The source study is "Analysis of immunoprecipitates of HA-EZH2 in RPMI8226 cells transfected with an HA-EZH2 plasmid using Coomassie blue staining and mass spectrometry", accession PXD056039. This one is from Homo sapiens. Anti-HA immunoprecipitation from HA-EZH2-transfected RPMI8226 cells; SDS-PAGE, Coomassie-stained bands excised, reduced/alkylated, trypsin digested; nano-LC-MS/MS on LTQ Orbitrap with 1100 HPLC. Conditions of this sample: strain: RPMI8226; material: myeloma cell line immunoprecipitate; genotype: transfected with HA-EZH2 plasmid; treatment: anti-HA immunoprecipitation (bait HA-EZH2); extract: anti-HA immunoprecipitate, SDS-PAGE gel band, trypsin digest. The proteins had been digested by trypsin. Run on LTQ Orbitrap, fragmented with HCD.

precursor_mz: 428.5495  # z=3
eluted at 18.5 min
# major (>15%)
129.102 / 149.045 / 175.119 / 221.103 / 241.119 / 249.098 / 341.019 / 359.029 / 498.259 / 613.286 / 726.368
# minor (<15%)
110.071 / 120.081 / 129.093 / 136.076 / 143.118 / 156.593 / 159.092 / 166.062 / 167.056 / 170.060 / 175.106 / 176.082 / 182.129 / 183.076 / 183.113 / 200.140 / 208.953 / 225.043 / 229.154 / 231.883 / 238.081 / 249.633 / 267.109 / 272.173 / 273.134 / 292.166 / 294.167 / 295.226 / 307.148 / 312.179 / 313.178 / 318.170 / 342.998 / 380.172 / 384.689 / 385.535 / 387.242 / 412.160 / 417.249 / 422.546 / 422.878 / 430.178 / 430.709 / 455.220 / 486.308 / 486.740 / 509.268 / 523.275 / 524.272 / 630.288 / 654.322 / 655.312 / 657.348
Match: EHYKLDWHR
Assignment confidence: 0.99
Could also be: none
Modified residues: none
Theoretical neutral mass: 1282.6207 Da
Intensity explained: 41%
Backbone bonds with an ion: 8 of 8
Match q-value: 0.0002
Protein match: tRNA endonuclease ANKZF1 (ANKZF1, Q9H8Y5)
Position in protein: 89-97
Order not shown by the fragments: none
Peak annotations:
110.071 → immonium H
136.076 → immonium Y
156.593 → y2^2+
159.092 → immonium W
175.119 → y1
241.119 → y3-NH3^2+
249.098 → b2-H2O
249.633 → y3^2+
267.109 → b2
294.167 → y2-H2O
307.148 → y4^2+
312.179 → y2
384.689 → b6-H2O^2+
385.535 → y8^3+
412.160 → b3-H2O
422.546 → prec-H2O^3+
422.878 → prec-NH3^3+
430.178 → b3
486.740 → b7^2+
498.259 → y3
509.268 → y7^2+
613.286 → y4
654.322 → b5-NH3
726.368 → y5